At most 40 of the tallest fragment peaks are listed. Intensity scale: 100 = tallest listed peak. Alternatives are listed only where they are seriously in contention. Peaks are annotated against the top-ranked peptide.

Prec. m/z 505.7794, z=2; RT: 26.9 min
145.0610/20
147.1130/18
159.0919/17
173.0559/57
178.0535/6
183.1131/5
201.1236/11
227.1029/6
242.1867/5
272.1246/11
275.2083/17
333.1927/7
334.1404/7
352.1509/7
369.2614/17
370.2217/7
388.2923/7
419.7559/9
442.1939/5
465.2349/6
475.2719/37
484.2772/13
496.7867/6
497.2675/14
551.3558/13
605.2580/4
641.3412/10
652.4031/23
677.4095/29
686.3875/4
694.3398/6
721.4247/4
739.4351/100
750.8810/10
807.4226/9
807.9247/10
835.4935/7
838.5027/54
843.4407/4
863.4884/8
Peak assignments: a1 145.0610, y1 147.1130, b1 173.0559, int. IK 242.1867, b2 272.1246, y2 275.2083, int. STY-H2O 334.1404, int. STY 352.1509, y6++ 370.2217, y3 388.2923, y7++ 419.7559, b4-H2O 442.1939, int. STYI 465.2349, precursor-NH3++ 497.2675, y4 551.3558, b5-H2O 605.2580, y5 652.4031, y6-H2O 721.4247, y6 739.4351, y7 838.5027
Best candidate: [Carbamyl]-EVSTYIKK
Confidence: 90%
Lower-ranked matches: -
Modified residues: carbamylation on the N-terminus
Calculated monoisotopic mass: 1009.5444 Da
Precursor mass error: -0.2 ppm
Bond coverage: 7 of 7
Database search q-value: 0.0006
Precursor neutral mass: 1009.544 Da

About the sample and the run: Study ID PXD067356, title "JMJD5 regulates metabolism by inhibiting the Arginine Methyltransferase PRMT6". Organisms in this study: Homo sapiens and Mus musculus. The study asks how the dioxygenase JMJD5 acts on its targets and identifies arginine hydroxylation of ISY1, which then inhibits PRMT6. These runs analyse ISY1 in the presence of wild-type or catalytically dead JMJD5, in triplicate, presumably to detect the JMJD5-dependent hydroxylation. Sample conditions: genotype: JMJD5 catalytically dead mutant. For digestion, trypsin was used. Which instrument and fragmentation? Orbitrap Fusion Lumos and HCD.